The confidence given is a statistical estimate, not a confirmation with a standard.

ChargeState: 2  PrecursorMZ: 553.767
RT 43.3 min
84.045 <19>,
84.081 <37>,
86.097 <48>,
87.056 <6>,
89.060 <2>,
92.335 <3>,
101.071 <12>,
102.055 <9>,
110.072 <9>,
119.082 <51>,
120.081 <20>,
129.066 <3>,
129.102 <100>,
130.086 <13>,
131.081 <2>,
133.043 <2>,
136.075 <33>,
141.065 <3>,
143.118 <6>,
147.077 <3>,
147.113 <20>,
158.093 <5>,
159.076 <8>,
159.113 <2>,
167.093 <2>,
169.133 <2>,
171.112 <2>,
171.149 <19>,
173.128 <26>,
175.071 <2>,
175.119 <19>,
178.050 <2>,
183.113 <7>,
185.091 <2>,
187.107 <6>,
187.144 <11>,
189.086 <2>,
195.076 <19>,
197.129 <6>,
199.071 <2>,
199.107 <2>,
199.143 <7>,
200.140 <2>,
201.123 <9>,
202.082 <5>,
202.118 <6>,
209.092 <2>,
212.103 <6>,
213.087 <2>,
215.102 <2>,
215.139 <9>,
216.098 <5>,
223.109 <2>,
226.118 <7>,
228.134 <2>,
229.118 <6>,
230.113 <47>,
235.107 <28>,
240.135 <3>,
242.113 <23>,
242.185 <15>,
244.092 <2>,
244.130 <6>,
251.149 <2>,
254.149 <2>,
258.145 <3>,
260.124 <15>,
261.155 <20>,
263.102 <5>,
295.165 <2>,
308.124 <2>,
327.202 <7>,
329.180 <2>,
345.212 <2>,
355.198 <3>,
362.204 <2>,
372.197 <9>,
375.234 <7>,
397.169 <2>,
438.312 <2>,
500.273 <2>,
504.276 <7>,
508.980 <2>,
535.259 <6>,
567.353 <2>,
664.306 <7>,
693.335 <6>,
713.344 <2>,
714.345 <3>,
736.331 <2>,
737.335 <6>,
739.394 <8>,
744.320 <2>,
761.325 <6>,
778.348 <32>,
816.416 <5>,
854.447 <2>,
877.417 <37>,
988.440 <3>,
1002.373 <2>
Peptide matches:
- TQVNC[+57.0215]ESLR (prob. 0.99)
Formula: C43H75N15O17S
Calculated monoisotopic mass: 1105.5186 Da
Share of listed intensity explained: 30%
Bond coverage: 6 of 8
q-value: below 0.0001
From protein: Apolipoprotein B-100 (apoba, A0A8N7T7N7)
Protein's organism: Danio rerio
Observed mass: 1105.519 Da
Residues whose order the peaks leave open: T1-Q2, S7-L8
Annotation:
| m/z | ion |
|---|---|
| 175.119 | y1 |
| 375.234 | y3 |
| 504.276 | y4 |
| 664.306 | y5 |
| 778.348 | y6 |
| 877.417 | y7 |
| 230.113 | b2 |
| 329.180 | b3 |
| 158.093 | y1-NH3 |
| 244.130 | y4-NH3++ |
| 761.325 | y6-NH3 |
| 988.440 | y8-NH3 |
| 212.103 | b2-H2O |
| 213.087 | b2-NH3 |
| 202.118 | a2 |
| 84.045 | imm. E-H2O |
| 86.097 | imm. L/I |
| 87.056 | imm. N |
| 101.071 | imm. Q |
| 102.055 | imm. E |
| 133.043 | imm. C(cam) |

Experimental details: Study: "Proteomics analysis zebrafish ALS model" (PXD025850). This sample is of Danio rerio origin. Experimental condition: material: whole larvae; time: 6 days post fertilization. Peptides were generated by digestion with trypsin. Data acquired on Q Exactive.